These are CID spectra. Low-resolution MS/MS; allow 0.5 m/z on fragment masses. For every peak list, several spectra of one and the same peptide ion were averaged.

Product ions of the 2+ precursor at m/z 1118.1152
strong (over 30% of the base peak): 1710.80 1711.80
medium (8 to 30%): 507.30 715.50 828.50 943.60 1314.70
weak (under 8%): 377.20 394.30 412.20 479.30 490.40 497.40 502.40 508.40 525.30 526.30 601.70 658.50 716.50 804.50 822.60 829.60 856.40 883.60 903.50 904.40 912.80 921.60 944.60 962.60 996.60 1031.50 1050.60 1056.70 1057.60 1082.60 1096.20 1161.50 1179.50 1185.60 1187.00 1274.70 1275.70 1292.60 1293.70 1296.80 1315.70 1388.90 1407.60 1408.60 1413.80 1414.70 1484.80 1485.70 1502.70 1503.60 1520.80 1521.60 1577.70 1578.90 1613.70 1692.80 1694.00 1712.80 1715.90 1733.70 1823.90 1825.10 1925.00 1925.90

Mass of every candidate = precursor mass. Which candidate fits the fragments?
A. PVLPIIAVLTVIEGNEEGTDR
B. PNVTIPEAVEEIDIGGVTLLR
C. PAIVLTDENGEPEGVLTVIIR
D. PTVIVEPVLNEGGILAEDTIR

B (PNVTIPEAVEEIDIGGVTLLR). b and y ions with a match: 3 for A, 29 for B, 3 for C and 2 for D.

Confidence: 0.99
Peak labels:
1710.80: y16
1711.80: y16+i
715.50: y7
828.50: y8
507.30: b5-H2O
943.60: y9
1314.70: y12
525.30: b5
1407.60: b13
1413.80: y13
1056.70: y10
1185.60: y11
1520.80: b14
1315.70: y12+i
1484.80: y14
1292.60: b12
944.60: y9+i
1925.00: y18
508.40: b5-H2O+i
716.50: y7+i
829.60: y8+i
1408.60: b13+i
1823.90: y17
658.50: y6
1485.70: y14+i
502.40: y4
1414.70: y13+i
1925.90: y18+i
1692.80: y16-H2O
1057.60: y10+i
394.30: b4-H2O
856.40: y16(2+)
1825.10: y17+i
1502.70: b14-H2O
1293.70: b12+i
412.20: b4
526.30: b5+i
1503.60: b14-H2O+i
1694.00: y16-H2O+i
903.50: b9-H2O
1715.90: b17-H2O